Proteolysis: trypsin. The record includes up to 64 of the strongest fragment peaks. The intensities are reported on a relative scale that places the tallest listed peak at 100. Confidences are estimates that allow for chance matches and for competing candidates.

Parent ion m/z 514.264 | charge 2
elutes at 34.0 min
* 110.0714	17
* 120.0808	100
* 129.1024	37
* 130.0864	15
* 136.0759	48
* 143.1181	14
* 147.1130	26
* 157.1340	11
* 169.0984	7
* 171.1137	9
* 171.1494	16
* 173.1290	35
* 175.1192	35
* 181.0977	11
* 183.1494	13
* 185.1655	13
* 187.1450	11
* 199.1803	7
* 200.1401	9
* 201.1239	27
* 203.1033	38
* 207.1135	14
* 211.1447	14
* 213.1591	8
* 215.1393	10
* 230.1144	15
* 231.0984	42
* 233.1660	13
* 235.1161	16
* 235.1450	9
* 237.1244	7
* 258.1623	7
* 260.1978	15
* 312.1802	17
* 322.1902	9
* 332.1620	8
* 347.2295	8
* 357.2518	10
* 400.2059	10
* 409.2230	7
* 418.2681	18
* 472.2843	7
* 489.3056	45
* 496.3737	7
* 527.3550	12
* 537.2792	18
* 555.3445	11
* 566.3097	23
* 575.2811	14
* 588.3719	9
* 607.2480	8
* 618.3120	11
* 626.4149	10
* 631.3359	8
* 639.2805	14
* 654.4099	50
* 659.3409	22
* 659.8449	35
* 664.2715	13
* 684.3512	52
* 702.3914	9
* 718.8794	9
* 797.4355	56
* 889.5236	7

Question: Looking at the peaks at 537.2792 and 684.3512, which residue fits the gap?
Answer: The spacing of 147.0720 matches phenylalanine (F), whose residue mass is 147.0684.

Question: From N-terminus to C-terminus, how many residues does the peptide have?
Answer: A total of 8 residues.

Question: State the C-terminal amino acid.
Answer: Arginine, i.e. R.

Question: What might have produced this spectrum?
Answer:
* TELFQSFR (prob. 0.99)

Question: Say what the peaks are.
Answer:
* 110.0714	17 unknown
* 120.0808	100 F immonium
* 129.1024	37 unknown
* 130.0864	15 unknown
* 136.0759	48 unknown
* 143.1181	14 unknown
* 147.1130	26 unknown
* 157.1340	11 unknown
* 169.0984	7 unknown
* 171.1137	9 unknown
* 171.1494	16 unknown
* 173.1290	35 unknown
* 175.1192	35 y1
* 181.0977	11 unknown
* 183.1494	13 unknown
* 185.1655	13 unknown
* 187.1450	11 unknown
* 199.1803	7 unknown
* 200.1401	9 unknown
* 201.1239	27 unknown
* 203.1033	38 a2
* 207.1135	14 unknown
* 211.1447	14 unknown
* 213.1591	8 unknown
* 215.1393	10 unknown
* 230.1144	15 unknown
* 231.0984	42 b2
* 233.1660	13 unknown
* 235.1161	16 unknown
* 235.1450	9 unknown
* 237.1244	7 unknown
* 258.1623	7 unknown
* 260.1978	15 unknown
* 312.1802	17 unknown
* 322.1902	9 y2
* 332.1620	8 unknown
* 347.2295	8 unknown
* 357.2518	10 unknown
* 400.2059	10 unknown
* 409.2230	7 y3
* 418.2681	18 unknown
* 472.2843	7 unknown
* 489.3056	45 unknown
* 496.3737	7 unknown
* 527.3550	12 unknown
* 537.2792	18 y4
* 555.3445	11 unknown
* 566.3097	23 unknown
* 575.2811	14 unknown
* 588.3719	9 unknown
* 607.2480	8 unknown
* 618.3120	11 unknown
* 626.4149	10 unknown
* 631.3359	8 unknown
* 639.2805	14 unknown
* 654.4099	50 unknown
* 659.3409	22 unknown
* 659.8449	35 unknown
* 664.2715	13 unknown
* 684.3512	52 y5
* 702.3914	9 unknown
* 718.8794	9 unknown
* 797.4355	56 y6
* 889.5236	7 unknown

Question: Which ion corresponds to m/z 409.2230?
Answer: m/z 409.2230: y3, the last 3 residues (SFR), charge 1+.